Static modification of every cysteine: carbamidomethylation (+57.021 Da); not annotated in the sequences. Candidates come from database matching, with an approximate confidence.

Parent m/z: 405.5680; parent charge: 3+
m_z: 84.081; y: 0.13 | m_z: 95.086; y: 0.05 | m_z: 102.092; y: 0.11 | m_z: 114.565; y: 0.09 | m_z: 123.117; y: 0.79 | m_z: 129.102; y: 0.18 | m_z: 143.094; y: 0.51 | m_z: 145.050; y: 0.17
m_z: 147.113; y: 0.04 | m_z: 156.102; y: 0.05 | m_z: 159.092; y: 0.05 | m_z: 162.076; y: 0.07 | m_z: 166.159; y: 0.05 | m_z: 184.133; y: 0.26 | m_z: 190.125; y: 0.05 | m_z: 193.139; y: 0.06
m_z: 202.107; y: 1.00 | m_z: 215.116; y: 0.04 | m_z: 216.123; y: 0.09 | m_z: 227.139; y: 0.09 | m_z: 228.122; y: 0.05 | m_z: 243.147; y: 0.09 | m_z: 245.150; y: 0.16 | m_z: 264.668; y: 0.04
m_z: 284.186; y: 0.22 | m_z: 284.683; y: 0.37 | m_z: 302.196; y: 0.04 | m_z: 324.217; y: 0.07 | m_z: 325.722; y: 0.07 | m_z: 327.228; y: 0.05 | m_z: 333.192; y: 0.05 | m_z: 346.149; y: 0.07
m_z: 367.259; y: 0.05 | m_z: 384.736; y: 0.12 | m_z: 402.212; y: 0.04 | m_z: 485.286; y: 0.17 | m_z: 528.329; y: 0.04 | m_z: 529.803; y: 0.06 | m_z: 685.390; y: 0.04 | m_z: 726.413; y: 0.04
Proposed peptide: GVVRDILEWK (fairly confident)
Calculated mass: 1213.6819 Da | Precursor mass error: +0.2 ppm | Intensity explained: 10% | Bond coverage: 4 of 9 | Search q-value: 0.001 | Taxon: Ectocarpus siliculosus | Residues the ladder does not order: G1-V2, V3-R4, D5-E8
Fragment ions: 84.081 is imm. K-NH3 | 129.102 is a2 | 147.113 is y1 | 159.092 is imm. W | 333.192 is y2 | 402.212 is y6²⁺ | 529.803 is y8²⁺

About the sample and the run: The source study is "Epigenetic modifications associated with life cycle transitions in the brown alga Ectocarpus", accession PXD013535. organism=Ectocarpus siliculosus. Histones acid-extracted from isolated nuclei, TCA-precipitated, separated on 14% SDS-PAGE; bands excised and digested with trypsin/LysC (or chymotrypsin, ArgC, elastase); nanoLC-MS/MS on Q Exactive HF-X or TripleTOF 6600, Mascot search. Sample details: strain: Ec32; material: histones from isolated nuclei; extract: acid-extracted histones, SDS-PAGE gel band, protease digest. Cleaved with trypsin. The peptide ions were fragmented by HCD; the mass spectrometer was Q Exactive HF-X.